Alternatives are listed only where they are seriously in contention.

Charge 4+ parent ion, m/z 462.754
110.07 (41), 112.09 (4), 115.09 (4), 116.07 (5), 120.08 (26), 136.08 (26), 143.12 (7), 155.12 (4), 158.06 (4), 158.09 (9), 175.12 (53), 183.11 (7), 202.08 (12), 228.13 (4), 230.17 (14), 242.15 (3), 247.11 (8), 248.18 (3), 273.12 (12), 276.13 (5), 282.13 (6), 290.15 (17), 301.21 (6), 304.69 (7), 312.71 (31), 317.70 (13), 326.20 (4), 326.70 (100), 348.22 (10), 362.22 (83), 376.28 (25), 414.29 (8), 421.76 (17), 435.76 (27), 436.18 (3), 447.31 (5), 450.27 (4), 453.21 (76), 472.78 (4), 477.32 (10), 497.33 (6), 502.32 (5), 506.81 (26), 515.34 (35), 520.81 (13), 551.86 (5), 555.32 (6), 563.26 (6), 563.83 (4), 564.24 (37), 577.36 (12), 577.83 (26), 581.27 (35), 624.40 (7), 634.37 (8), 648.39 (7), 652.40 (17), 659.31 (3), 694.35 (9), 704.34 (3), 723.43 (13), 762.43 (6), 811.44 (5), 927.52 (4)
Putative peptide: [+229.1629]-AITHAFGINLQYDR [0.60]; else [+229.1629]-AITHAFGLNLQYDR [0.35]
I/L variants: identical fragment masses.
Neutral mass: 1846.987 Da
Peaks accounted for (first sequence): {"326.70": "b4^2", "362.22": "b5^2", "453.21": "y3", "175.12": "y1", "110.07": "immonium H", "564.24": "y4-NH3", "581.27": "y4", "515.34": "b3", "435.76": "b6^2", "577.83": "b9^2", "120.08": "immonium F", "136.08": "immonium Y", "652.40": "b4", "290.15": "y2", "230.17": "whole tag", "723.43": "b5", "520.81": "b8^2", "317.70": "b4-H2O^2", "273.12": "y2-NH3", "694.35": "y5", "158.09": "y1-NH3", "634.37": "b10^2", "414.29": "b2", "624.40": "a4", "497.33": "b3-H2O", "301.21": "b1", "282.13": "y4-H2O^2", "563.26": "y4-H2O", "276.13": "int AFG", "112.09": "immonium R-NH3", "228.13": "int IN", "927.52": "b7", "436.18": "y3-NH3", "242.15": "int LQ"}

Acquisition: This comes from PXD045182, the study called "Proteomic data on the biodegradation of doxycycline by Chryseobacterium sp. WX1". The sample was sourced from Chryseobacterium sp. P567. The protein sample was treated with trypsin for digestion. Fragment spectra were generated by HCD and measured on Orbitrap Exploris 480.